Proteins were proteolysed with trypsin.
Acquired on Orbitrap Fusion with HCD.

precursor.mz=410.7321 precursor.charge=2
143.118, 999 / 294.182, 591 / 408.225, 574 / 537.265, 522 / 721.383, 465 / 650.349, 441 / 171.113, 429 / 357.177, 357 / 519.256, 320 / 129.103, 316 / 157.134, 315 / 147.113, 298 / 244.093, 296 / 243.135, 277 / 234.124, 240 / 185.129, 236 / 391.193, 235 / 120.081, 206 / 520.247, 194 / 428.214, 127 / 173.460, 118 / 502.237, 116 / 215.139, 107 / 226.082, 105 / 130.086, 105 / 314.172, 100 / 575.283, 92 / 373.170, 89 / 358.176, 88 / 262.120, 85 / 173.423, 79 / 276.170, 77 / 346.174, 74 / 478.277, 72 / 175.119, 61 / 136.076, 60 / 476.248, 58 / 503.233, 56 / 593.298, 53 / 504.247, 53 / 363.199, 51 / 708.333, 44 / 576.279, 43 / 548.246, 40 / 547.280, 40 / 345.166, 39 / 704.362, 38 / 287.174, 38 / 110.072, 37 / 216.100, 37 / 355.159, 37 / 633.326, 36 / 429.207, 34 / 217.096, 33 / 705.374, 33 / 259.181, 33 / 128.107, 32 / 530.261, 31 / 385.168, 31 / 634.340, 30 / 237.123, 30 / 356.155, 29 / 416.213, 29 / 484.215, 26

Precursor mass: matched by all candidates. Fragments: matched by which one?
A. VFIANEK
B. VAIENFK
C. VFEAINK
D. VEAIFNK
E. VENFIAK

(B)

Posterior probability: 99%
What each peak is:
  120.081 imm. F
  129.103 y1-H2O
  130.086 y1-NH3
  143.118 a2
  147.113 y1
  157.134 int(AI-CO)
  171.113 b2
  185.129 int(AI)
  215.139 int(IE-CO)
  216.100 int(EN-CO)
  226.082 int(EN-H2O)
  234.124 int(NF-CO)
  243.135 int(IE)
  244.093 int(EN)
  262.120 int(NF)
  276.170 y2-H2O
  294.182 y2
  314.172 int(AIE)
  357.177 int(IEN)
  391.193 y3-NH3
  408.225 y3
  428.214 int(AIEN)
  504.247 int(IENF)
  519.256 y4-H2O
  520.247 y4-NH3
  537.265 y4
  633.326 y5-NH3
  650.349 y5
  704.362 y6-NH3
  721.383 y6